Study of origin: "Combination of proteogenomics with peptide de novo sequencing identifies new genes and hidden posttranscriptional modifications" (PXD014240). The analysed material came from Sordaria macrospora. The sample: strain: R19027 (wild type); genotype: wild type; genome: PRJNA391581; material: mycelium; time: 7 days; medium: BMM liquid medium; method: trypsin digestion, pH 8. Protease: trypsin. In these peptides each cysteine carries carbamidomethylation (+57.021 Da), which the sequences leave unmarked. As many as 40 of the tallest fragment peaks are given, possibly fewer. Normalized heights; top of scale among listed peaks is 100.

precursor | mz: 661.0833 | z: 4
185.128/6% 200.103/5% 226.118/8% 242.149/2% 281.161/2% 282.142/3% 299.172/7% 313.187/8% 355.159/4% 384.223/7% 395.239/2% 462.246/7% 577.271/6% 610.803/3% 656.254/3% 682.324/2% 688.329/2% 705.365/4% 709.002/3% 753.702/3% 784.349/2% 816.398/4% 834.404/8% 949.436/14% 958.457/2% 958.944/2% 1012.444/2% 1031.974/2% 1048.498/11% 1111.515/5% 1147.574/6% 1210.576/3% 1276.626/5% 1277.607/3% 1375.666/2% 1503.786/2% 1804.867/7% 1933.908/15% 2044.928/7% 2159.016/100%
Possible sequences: {"ALQAVPQEGEDKVEVVDEKDWTR": 0.99}
Mods: none
Elemental formula: C114H181N31O41
Monoisotopic mass: 2640.3031 Da
Error: +0.4 ppm
Backbone bonds with an ion: 16 of 22
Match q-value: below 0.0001
Species: Sordaria macrospora
Marked peaks: {"y18": 2159.016, "y16": 1933.908, "y7": 949.436, "y8": 1048.498, "int(PQ)": 226.118, "b3": 313.187, "y6": 834.404, "b4": 384.223, "y3": 462.246, "y15": 1804.867, "int(QAV)": 299.172, "y17-NH3": 2044.928, "y4": 577.271, "b2": 185.128, "y9": 1147.574, "int(QA)": 200.103, "y10": 1276.626, "int(PQE)": 355.159, "y6-H2O": 816.398, "y5": 705.365, "int(PQEGED)": 656.254, "y11": 1375.666, "y16-NH3^2+": 958.944, "int(LQ)": 242.149, "y16-H2O^2+": 958.457, "y12": 1503.786}